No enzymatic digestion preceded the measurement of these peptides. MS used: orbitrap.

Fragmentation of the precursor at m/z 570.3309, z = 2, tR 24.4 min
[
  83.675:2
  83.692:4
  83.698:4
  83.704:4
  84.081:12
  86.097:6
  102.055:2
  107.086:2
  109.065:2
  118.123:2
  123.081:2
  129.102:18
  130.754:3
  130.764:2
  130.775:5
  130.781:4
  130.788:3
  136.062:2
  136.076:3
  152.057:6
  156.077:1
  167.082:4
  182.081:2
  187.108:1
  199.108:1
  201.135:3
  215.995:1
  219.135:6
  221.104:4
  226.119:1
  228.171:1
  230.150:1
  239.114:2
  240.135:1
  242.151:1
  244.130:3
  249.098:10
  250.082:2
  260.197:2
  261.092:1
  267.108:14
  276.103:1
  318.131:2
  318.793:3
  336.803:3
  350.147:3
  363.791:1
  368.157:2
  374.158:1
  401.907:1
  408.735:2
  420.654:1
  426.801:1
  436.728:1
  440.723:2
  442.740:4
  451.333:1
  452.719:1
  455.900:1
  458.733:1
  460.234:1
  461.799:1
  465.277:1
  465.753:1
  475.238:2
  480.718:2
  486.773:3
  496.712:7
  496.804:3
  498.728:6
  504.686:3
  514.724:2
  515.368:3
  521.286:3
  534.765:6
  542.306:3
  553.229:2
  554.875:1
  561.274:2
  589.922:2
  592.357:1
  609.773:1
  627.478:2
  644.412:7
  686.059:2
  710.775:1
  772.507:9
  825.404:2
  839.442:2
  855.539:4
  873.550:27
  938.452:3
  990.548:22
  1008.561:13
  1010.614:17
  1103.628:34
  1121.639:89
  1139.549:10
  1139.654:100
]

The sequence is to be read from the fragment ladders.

The precursor is at m/z 570.3309, its charge is 2+, and its neutral mass is 1138.647 Da.

y ladder, starting at 19.018 for water plus a proton, read from the C-terminus:
y2 260.197: +241.179 = a mass that would fit K + L/I
y4 515.368: +255.171 = a mass that would fit R + V
y5 644.412: +129.044 = E
y6 772.507: +128.095 = K
y7 873.550: +101.043 = T
y8 1010.614: +137.064 = H
Mass difference, last y ion to MH+: 129.04 = E

b series, N-terminal end first, starting from the mass of a proton (1.007):
b2 267.108: +266.101 = a mass that would fit E + H
b3 368.157: +101.049 = T
b ion 1008.561: +640.404 = a gap of unknown composition
Interval from the last b ion to the full peptide (MH+ less H2O): 113.08 = L/I

From b 1008.561, y 260.197 and the neutral mass: 128.10 = K

Together the steps give EHTKE(255.171 Da)KL, with each open stretch written as its mass. Each L may be isoleucine.

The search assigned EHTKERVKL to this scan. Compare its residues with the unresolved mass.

The gap of 255.171 is RV, calculated 255.170.
Calculated mass 1138.646 Da; observed 1138.647 Da.

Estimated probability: 99%
Fragment annotation: 1139.654 -> precursor; 873.550 -> y7; 990.548 -> b8-18; 1010.614 -> y8; 267.108 -> b2; 1008.561 -> b8; 84.081 -> Imm-K-17; 249.098 -> b2-18; 772.507 -> y6; 644.412 -> y5; 86.097 -> Imm-L/I; 855.539 -> y7-18; 515.368 -> y4; 496.804 -> y8-18(2+); 350.147 -> b3-18; 260.197 -> y2; 102.055 -> a1; 239.114 -> a2; 368.157 -> b3